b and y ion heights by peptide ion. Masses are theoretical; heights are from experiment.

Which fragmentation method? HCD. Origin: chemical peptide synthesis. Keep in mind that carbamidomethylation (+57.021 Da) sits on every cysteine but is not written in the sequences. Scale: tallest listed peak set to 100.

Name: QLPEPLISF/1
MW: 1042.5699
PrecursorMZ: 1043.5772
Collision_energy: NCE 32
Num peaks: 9
166.086 3 y1
242.150 20 b2
253.118 12 y2
339.203 13 b3
366.202 14 y3
576.339 100 y5
678.382 12 b6
791.466 6 b7
802.435 35 y7

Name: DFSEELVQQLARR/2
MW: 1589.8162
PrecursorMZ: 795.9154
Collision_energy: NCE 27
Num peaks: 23
175.119 11 y1
263.103 2 b2
331.220 1 y2
350.135 2 b3
386.233 1 y6^2+
435.767 1 y7^2+
479.177 1 b4
492.309 9 y8^2+
515.341 1 y4
556.830 9 y9^2+
608.220 4 b5
621.352 1 y10^2+
643.400 1 y5
664.868 4 y11^2+
708.859 1 b12^2+
721.304 5 b6
738.402 100 y12^2+
771.458 1 y6
820.372 4 b7
870.527 1 y7
948.431 1 b8
1189.573 1 b10
1416.712 4 b12

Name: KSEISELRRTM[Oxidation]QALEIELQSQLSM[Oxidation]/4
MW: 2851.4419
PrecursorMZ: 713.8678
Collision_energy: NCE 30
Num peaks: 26
166.053 100 y1
173.092 2 b3^2+
253.085 83 y2
366.169 18 y3
494.228 2 y4
553.966 3 b14^3+
581.260 3 y5
596.981 7 b15^3+
634.675 9 b16^3+
677.690 53 b17^3+
715.384 24 b18^3+
758.070 34 b19^3+
787.081 15 b20^3+
787.420 11 b7
829.767 16 b21^3+
830.446 9 b14^2+
867.462 10 b22^3+
894.967 14 b15^2+
896.473 6 b23^3+
951.509 12 b16^2+
955.471 3 y16^2+
1016.031 43 b17^2+
1072.573 29 b18^2+
1136.602 10 b19^2+
1180.118 6 b20^2+
1244.147 7 b21^2+